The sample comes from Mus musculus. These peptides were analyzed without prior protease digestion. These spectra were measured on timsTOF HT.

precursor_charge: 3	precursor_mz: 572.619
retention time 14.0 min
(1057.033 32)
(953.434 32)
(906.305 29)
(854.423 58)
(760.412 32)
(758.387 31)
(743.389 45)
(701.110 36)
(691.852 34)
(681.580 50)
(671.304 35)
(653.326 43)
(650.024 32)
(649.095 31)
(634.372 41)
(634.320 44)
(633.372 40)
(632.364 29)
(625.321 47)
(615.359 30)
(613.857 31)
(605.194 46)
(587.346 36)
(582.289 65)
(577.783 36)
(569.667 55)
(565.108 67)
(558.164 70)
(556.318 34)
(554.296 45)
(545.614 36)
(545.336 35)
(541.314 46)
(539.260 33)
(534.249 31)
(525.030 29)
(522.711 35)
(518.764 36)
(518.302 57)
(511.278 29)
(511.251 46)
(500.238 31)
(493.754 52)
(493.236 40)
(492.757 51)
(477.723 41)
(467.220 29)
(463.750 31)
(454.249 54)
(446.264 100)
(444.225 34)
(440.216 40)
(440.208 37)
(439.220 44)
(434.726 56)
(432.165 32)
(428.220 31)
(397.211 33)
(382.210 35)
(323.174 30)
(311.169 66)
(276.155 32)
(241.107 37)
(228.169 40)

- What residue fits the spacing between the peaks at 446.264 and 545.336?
  It works out to 99.072, which fits valine (V) (residue mass 99.068).

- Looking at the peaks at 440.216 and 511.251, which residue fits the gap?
  The gap amounts to 71.035; the matching residue is alanine (A) at residue mass 71.037.

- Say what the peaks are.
  y2+ (276.16) | internal-APAA (311.17) | internal-PAAAA (382.21) | b5+ (440.22) | y4+ (446.26) | b6-H2O+ (493.24) | b6+ (511.25) | y5+ (545.34) | a7+ (554.30) | b7+ (582.29) | y6+ (632.36) | b8+ (653.33) | y7-NH3+ (743.39) | y16++ (758.39) | y7+ (760.41)

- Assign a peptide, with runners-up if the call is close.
  AEAPAAAASSEQSVAVKE
Confidence in the match: 99%